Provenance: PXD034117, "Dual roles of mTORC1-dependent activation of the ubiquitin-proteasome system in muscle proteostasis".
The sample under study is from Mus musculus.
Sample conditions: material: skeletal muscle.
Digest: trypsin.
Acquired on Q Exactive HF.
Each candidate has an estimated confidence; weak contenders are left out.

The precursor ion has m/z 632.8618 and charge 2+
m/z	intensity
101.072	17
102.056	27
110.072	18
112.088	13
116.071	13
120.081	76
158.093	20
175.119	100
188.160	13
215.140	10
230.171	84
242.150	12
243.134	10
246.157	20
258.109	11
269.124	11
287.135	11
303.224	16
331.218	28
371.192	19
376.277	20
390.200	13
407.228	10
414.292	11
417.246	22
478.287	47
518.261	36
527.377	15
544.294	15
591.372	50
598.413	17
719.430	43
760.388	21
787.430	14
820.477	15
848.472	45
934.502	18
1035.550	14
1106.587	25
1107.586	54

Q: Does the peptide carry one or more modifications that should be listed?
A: Yes, report a TMT 6/10/11-plex tag on the N-terminus.

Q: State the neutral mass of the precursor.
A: 1263.709 Da; that is (m/z − 1.00728) times 2.

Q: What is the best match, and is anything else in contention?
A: {"(tmt)-TFLQELER": "firm, 99%"}

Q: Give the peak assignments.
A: 175.12 is y1 | 230.17 is whole tag | 120.08 is Imm-F | 591.37 is b3 | 478.29 is b2 | 848.47 is b5 | 719.43 is b4 | 518.26 is int. FLQE | 331.22 is b1 | 102.06 is Imm-E | 417.25 is y3 | 158.09 is y1-17 | 371.19 is int. LQE | 934.50 is y7 | 101.07 is Imm-Q | 303.22 is a1 | 820.48 is a5 | 787.43 is y6 | 112.09 is Imm-R-17 | 242.15 is int. LQ | 258.11 is int. QE | 287.14 is y2-17 | 215.14 is int. EL-28 | 243.13 is int. EL

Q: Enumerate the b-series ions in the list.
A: b1, b2, b3, b4 and b5.

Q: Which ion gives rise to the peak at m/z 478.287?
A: The peak at m/z 478.287 is the ion b2, which here means the first 2 residues (TF), charge 1+.

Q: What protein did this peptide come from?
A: Unconventional myosin-XVIIIa (Myo18a, Q9JMH9), residues 825 to 832.